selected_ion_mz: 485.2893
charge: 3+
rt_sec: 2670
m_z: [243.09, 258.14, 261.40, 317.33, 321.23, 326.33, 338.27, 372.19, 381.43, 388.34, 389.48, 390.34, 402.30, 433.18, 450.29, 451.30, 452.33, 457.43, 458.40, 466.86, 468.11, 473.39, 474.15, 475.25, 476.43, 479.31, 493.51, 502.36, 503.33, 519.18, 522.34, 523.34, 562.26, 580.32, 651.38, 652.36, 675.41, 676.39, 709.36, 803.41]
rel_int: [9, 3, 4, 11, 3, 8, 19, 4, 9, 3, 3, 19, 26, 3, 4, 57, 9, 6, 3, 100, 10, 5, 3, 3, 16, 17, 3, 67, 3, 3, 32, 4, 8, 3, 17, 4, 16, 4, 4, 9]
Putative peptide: (tmtpro)-QELQEAK(tmtpro), probability 0.99
PTMs: a TMTpro tag on the N-terminus and a TMTpro tag on K7 | Elemental formula: C51[13C]14H110N12[15N]4O20 | Theoretical neutral mass: 1452.8433 Da | Mass error: +1.9 ppm | Bonds covered: 6 of 6 | Protein's organism: Homo sapiens
Identified fragments:
326.33 y3(2+)
338.27 b3(2+)
381.43 y4-H2O(2+)
390.34 y4(2+)
402.30 b4(2+)
433.18 b1
451.30 y1
452.33 y1 13C
466.86 b5(2+)
479.31 prec-H2O(3+)
502.36 b6(2+)
522.34 y2
523.34 y2 13C
562.26 b2
651.38 y3
652.36 y3 13C
675.41 b3
676.39 b3 13C
803.41 b4

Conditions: Sample from Homo sapiens. Sample conditions: strain: neuroblastoma cell line expressing inducible ALK-BirA*; material: cells; extract: streptavidin pull-down of biotinylated proteins. Peptides were generated by digestion with trypsin. Fragmentation by CID; spectra measured on Orbitrap Fusion Lumos. Fragments were measured at unit resolution, so match them within 0.5 m/z.